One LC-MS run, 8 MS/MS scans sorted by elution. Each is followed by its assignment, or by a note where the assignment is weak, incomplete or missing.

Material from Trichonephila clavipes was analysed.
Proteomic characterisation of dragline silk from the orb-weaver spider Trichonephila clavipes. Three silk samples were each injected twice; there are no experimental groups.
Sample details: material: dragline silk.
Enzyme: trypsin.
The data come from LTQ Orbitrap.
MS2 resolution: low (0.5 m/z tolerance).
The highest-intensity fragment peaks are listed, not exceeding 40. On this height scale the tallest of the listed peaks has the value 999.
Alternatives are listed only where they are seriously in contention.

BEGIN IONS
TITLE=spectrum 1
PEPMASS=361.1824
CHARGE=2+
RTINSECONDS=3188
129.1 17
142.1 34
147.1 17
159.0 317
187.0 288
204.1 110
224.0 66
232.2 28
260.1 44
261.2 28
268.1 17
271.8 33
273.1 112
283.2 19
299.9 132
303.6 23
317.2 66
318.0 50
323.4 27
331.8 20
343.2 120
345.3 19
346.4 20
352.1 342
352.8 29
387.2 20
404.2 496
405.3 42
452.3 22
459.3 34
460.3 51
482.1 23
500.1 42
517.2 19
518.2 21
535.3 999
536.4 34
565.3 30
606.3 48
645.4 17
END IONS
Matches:
1) N[Deamidated]AMSLGK, probability 99%
PTMs: deamidation on N1
Precursor error: +3.6 ppm
Bonds covered: 6 of 6
Observed mass: 720.350 Da
Annotation: y1-H2O = 129.1, y1 = 147.1, a2 = 159.0, b2 = 187.0, y2 = 204.1, b3-H2O = 299.9, y6++ = 303.6, y3 = 317.2, precursor-H2O++ = 352.1, y4 = 404.2, y4 isotope = 405.3, b5-H2O = 500.1, b5 = 518.2, y5 = 535.3, y5 isotope = 536.4, y6 = 606.3

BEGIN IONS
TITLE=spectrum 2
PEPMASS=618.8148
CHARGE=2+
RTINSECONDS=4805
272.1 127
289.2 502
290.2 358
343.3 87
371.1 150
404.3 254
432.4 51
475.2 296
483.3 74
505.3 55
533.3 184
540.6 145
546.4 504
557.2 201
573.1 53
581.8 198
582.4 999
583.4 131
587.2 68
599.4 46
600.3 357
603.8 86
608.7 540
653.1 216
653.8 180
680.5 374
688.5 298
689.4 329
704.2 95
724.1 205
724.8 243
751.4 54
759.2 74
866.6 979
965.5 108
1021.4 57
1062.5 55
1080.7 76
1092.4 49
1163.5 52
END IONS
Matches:
1) GVDVN[Deamidated]AFTSGLR, probability 99%
PTMs: deamidation on N5
Precursor error: +0.3 ppm
Bonds covered: 7 of 11
Observed mass: 1235.615 Da
Annotation: b3 = 272.1, a4 = 343.3, b4 = 371.1, y4 = 432.4, y9++ = 483.3, y5 = 533.3, b6 = 557.2, y6 = 680.5, b7 = 704.2, y7 = 751.4, y8 = 866.6, y9 = 965.5, y10 = 1080.7

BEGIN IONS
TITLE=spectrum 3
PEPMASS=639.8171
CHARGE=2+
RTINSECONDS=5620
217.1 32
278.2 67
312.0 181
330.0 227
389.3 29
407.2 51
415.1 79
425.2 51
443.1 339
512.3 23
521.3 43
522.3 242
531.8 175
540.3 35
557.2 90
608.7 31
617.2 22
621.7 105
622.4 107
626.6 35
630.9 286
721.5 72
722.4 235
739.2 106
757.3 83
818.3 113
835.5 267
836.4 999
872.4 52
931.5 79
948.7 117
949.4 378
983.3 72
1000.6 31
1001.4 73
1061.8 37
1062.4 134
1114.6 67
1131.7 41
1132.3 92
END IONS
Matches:
1) DTLINSIN[Deamidated]EMK, probability 99%
PTMs: deamidation on N8
Precursor error: +1.8 ppm
Bonds covered: 8 of 10
Observed mass: 1277.620 Da
Annotation: b2 = 217.1, y2 = 278.2, b3-H2O = 312.0, b3 = 330.0, y3 = 407.2, a4 = 415.1, b4-H2O = 425.2, b4 = 443.1, y4 = 522.3, y9++ = 531.8, b5-NH3 = 540.3, b5 = 557.2, y5-H2O = 617.2, precursor-H2O++ = 630.9, y6 = 722.4, b7-H2O = 739.2, b7 = 757.3, y7-H2O = 818.3, y7 = 836.4, b8 = 872.4, y8-H2O = 931.5, y8 = 949.4, b9-H2O = 983.3, b9 = 1001.4, y9 = 1062.4, b10-H2O = 1114.6, b10 = 1132.3

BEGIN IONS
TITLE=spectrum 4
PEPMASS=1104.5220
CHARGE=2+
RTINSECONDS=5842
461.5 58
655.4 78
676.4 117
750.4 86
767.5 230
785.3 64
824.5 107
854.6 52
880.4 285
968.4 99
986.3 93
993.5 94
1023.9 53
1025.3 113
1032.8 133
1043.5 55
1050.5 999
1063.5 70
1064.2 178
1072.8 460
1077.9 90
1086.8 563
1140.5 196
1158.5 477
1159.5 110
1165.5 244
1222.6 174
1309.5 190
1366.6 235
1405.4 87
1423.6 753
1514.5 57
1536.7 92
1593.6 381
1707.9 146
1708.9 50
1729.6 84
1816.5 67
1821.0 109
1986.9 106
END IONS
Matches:
1) GSGWLNGLGGSGN[Deamidated]GLGM[Oxidation]GSASGLGK, probability 99%
PTMs: deamidation on N13 and oxidation on M17
Precursor error: +0.8 ppm
Bonds covered: 14 of 24
Observed mass: 2207.029 Da
Annotation: y8 = 676.4, b8-H2O = 767.5, b8 = 785.3, y20++ = 854.6, y10 = 880.4, b11-H2O = 968.4, b11 = 986.3, y11 = 993.5, y23++ = 1032.8, b12 = 1043.5, y12 = 1050.5, b13-H2O = 1140.5, b13 = 1158.5, b13 isotope = 1159.5, y13 = 1165.5, y14 = 1222.6, y15 = 1309.5, y16 = 1366.6, y17 = 1423.6, y18 = 1536.7, y19 = 1593.6, y20 = 1707.9, y20 isotope = 1708.9, b20-H2O = 1729.6, y21 = 1821.0, b23-H2O = 1986.9

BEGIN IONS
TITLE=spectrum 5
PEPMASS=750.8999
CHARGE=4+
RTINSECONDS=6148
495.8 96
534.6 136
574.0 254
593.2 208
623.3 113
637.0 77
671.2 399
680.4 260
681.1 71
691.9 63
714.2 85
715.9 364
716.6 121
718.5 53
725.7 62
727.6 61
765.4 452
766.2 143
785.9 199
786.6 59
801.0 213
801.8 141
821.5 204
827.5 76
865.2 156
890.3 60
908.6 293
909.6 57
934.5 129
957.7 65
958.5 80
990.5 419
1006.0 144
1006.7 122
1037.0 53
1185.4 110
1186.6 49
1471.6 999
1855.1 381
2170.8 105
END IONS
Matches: no reliable match
Observed mass: 2999.570 Da

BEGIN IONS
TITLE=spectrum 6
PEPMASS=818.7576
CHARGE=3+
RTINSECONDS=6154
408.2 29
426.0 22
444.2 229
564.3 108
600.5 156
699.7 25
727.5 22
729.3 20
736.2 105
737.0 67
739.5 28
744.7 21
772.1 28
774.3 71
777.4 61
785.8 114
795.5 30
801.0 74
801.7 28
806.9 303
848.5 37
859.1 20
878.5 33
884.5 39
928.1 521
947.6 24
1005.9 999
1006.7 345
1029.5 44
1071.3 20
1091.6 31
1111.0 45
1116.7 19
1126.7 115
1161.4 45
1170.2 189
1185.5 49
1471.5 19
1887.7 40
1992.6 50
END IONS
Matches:
1) ISGGPSSQITSAVSQAVANVRPGSSP, probability 90%
PTMs: none
Precursor error: -0.0 ppm
Bonds covered: 8 of 25
Observed mass: 2453.251 Da
Annotation: y5 = 444.2, y6 = 600.5, b16-H2O++ = 727.5, b16++ = 736.2, b17++ = 785.8, y8-H2O = 795.5, b19++ = 878.5, y9 = 884.5, b20++ = 928.1, b21++ = 1005.9, b24++ = 1126.7, b25++ = 1170.2, b13 = 1185.5, b16 = 1471.5

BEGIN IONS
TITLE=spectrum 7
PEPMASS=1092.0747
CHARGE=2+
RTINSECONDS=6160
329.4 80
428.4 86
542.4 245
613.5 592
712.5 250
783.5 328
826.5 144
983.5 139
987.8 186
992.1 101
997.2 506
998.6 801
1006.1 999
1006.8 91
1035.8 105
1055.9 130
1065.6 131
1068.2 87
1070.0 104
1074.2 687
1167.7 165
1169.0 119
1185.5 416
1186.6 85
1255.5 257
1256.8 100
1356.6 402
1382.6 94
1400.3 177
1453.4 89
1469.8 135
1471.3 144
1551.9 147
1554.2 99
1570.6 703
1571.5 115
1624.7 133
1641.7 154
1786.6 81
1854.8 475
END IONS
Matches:
1) ISGGPSSQITSAVSQAVANVRPG, probability 99%
PTMs: none
Precursor error: +0.3 ppm
Bonds covered: 12 of 22
Observed mass: 2182.135 Da
Annotation: y3 = 329.4, y4 = 428.4, y5 = 542.4, y6 = 613.5, y7 = 712.5, y8 = 783.5, y21++ = 992.1, y10 = 998.6, b21++ = 1006.1, y22++ = 1035.8, b13-H2O = 1167.7, b13 = 1185.5, b13 isotope = 1186.6, y13 or b14-NH3 = 1255.5, y14 = 1356.6, b15-H2O = 1382.6, y15 = 1469.8, b17 = 1570.6, b17 isotope = 1571.5, b18-NH3 = 1624.7, b18 = 1641.7, b20 = 1854.8

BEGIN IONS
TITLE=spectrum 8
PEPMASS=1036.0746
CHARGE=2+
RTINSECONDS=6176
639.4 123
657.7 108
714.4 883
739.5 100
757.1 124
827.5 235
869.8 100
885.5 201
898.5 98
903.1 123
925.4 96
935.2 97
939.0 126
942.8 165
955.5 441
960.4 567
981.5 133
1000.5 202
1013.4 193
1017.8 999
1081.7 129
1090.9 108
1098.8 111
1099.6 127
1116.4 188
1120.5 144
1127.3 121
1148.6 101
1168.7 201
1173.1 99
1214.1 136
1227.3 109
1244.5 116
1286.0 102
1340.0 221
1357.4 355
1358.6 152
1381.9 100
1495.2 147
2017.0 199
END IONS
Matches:
1) TTSLVSGGSLNVGALPEIISR, probability 90%
PTMs: none
Precursor error: +1.2 ppm
Bonds covered: 7 of 20
Observed mass: 2070.135 Da
Annotation: y6 = 714.4, y7 = 827.5, b10-H2O = 885.5, y8 = 898.5, y19++ = 935.2, y9 = 955.5, b11-NH3 = 1000.5, b11 = 1017.8, b12-NH3 = 1099.6, b12 = 1116.4, y11 = 1168.7, b14 = 1244.5, b15 = 1357.4, b15 isotope = 1358.6